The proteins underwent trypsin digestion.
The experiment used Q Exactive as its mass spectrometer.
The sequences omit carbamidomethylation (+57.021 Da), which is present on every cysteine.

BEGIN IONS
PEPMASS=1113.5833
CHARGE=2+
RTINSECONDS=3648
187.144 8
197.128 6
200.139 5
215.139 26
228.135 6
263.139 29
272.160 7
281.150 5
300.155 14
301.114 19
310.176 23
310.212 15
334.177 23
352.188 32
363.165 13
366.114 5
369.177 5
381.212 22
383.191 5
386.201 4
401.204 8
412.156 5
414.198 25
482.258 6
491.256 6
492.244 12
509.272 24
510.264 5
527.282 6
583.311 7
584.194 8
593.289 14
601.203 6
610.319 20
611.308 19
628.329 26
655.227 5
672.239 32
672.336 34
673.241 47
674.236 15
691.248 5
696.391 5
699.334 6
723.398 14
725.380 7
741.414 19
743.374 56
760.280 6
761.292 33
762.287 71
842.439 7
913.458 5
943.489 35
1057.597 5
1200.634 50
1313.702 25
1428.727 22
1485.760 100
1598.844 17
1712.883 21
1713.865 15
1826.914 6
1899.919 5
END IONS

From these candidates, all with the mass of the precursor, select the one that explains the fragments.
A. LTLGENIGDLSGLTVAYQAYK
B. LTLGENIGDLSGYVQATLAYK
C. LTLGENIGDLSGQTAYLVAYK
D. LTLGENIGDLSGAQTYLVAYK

Best fit: A

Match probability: 0.99
Peak assignments: 187.144 is a2, 197.128 is b2-H2O, 200.139 is internal NI-CO, 215.139 is b2, 228.135 is internal NI, 272.160 is internal TLG, 300.155 is internal LGE, 301.114 is internal GEN, 310.176 is y2, 310.212 is b3-H2O, 334.177 is internal VAY, 363.165 is internal AYQ, 381.212 is y3, 401.204 is internal TLGE, 414.198 is internal LGEN, 492.244 is y4-NH3, 509.272 is y4, 610.319 is b6-H2O, 611.308 is b6-NH3, 628.329 is b6, 672.336 is y5, 723.398 is b7-H2O, 741.414 is b7, 743.374 is y6, 842.439 is y7, 913.458 is b9, 943.489 is y8, 1200.634 is y11, 1313.702 is y12, 1428.727 is y13, 1485.760 is y14, 1598.844 is y15, 1712.883 is y16